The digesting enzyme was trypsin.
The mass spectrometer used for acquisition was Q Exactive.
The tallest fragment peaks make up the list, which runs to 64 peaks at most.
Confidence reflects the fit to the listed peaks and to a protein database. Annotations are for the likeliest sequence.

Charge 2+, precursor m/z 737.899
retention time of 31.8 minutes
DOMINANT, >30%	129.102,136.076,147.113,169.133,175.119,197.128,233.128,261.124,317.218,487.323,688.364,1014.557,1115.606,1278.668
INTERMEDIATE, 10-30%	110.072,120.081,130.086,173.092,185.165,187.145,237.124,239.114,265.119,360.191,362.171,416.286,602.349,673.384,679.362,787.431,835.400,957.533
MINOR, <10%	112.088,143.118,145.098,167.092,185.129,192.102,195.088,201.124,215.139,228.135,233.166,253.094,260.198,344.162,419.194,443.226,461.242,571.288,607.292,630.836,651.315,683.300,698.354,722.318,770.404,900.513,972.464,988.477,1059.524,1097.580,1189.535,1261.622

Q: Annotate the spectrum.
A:
147.113: y1 +K
260.198: y2 +L
317.218: y3 +G
416.286: y4 +V
602.349: y6 +EG
673.384: y7 +A
787.431: y8 +N
900.513: y9 +L
957.533: y10 +G
1014.557: y11 +G
1115.606: y12 +T
1278.668: y13 +Y
197.128: b2 +VP
360.191: b3 +Y
461.242: b4 +T
688.364: b7 +GGL
129.102: y1-H2O
130.086: y1-NH3
770.404: y8-NH3
630.836: y13-H2O++
679.362: y14-H2O++
443.226: b4-H2O
169.133: a2
228.135: int(LN)
233.128: int(PY-CO)
237.124: int(YT-CO)
261.124: int(PY)
265.119: int(YT)
344.162: int(PYT-H2O)
362.171: int(PYT)
419.194: int(PYTG)
136.076: immonium Y

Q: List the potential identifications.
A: VPYTGGLNAEGVGLK, confident, 99%

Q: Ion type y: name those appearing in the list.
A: y1, y2, y3, y4, y6, y7, y8, y9, y10, y11, y12 and y13.

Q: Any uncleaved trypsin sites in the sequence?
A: None present.

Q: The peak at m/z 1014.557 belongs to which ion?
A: Identity of m/z 1014.557: y11 - the last 11 residues (GGLNAEGVGLK), charge 1+.

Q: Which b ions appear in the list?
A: b2, b3, b4 and b7.